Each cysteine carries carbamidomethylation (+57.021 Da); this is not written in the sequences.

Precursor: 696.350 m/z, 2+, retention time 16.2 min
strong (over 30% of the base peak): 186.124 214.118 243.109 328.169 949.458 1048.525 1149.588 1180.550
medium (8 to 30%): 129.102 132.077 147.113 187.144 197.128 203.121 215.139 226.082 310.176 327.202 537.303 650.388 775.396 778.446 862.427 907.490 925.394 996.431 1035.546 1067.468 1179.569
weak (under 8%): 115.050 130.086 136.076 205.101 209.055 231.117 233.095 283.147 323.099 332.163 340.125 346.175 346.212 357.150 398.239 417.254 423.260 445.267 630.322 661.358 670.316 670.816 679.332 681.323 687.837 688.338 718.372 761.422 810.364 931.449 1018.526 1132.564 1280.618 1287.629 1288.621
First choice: NQNQEQINLYK
Reliability: 99%
Calculated mass: 1390.6841 Da | Explained intensity: 30% | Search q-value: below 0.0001 | Protein: Lamin B1 (lmnb1, A0A8D3A4T1) | Location: 273-283 | Organism: Scophthalmus maximus
Marked peaks: 129.10 is y_1-H2O | 130.09 is y_1-NH3 | 136.08 is imm(Y) | 147.11 is y_1 | 226.08 is b_2-NH3 | 243.11 is b_2 | 310.18 is y_2 | 340.13 is b_3-NH3 | 357.15 is b_3 | 423.26 is y_3 | 537.30 is y_4 | 630.32 is y_10-H2O++ | 650.39 is y_5 | 687.84 is prec-NH3++ | 688.34 is prec-NH3++ iso1 | 761.42 is y_6-NH3 | 778.45 is y_6 | 907.49 is y_7 | 1018.53 is y_8-NH3 | 1035.55 is y_8 | 1132.56 is y_9-NH3 | 1149.59 is y_9

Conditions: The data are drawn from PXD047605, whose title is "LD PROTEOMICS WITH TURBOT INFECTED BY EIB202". The sample was sourced from Scophthalmus maximus. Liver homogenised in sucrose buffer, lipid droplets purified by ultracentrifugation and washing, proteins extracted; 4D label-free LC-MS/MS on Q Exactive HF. The sample: material: liver lipid droplets; time: 48 hours post-injection; treatment: PBS injection (control). Proteins were proteolysed with trypsin. MS2 spectra: HCD, acquired on Q Exactive HF.